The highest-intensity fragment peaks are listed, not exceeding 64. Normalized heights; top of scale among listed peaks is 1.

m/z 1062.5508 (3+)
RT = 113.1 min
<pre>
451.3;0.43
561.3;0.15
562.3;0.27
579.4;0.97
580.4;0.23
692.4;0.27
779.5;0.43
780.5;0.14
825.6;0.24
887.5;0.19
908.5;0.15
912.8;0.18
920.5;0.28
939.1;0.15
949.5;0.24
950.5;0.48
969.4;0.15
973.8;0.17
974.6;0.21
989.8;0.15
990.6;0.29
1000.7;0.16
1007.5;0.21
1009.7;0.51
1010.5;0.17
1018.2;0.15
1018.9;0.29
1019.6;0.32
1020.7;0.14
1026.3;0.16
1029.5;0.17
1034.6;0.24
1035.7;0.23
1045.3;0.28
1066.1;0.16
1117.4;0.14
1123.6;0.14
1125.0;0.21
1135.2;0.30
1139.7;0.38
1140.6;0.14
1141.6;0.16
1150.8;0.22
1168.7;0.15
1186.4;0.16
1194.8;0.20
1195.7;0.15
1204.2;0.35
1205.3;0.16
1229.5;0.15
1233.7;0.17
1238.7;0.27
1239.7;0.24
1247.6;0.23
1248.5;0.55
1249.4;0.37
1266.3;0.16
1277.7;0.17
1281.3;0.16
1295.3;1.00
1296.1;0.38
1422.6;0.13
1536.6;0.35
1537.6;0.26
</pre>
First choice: SPLMSEFQSQISSNPELAAIFESIQK(tmtpro) [99%]
PTMs: a TMTpro tag on K26
Formula: C135[13C]7H226N32[15N]2O46S
Backbone bonds with an ion: 14 of 25
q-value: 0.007
Order not shown by the fragments: S1-Q8, P15-A18
Fragment matches: 1295.3 b24-H2O++, 579.4 y2, 1248.5 b11, 1009.7 b19++, 779.5 y4, 451.3 y1, 1139.7 b21++, 1249.4 b11 isotope, 1204.2 b22++, 1536.6 b14, 920.5 b8, 692.4 y3, 562.3 y2-NH3, 1238.7 b23-H2O++, 1537.6 b14 isotope, 825.6 y12++, 580.4 y2 isotope, 1247.6 b23++, 1007.5 b9, 973.8 b18++, 1000.7 b19-H2O++, 1026.3 y16++, 1066.1 b20++, 1168.7 y7, 561.3 y2-H2O, 969.4 y15++, 908.5 y5, 780.5 y4 isotope, 1117.4 b10-H2O, 1422.6 b13

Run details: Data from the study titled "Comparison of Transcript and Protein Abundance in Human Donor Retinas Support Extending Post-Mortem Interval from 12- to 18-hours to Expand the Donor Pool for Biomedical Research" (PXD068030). The sample derives from Homo sapiens. Recorded for this sample: material: retina (macular punch inferior to fovea); mixed in multiplex: post-mortem interval 12 h and 18 h, 7 donors; fraction: high pH fraction 30% acetonitrile. Cleaved with trypsin. Instrument used: Orbitrap Eclipse. Fragmentation used: CID. Expect fragment mass errors of up to 0.5 m/z.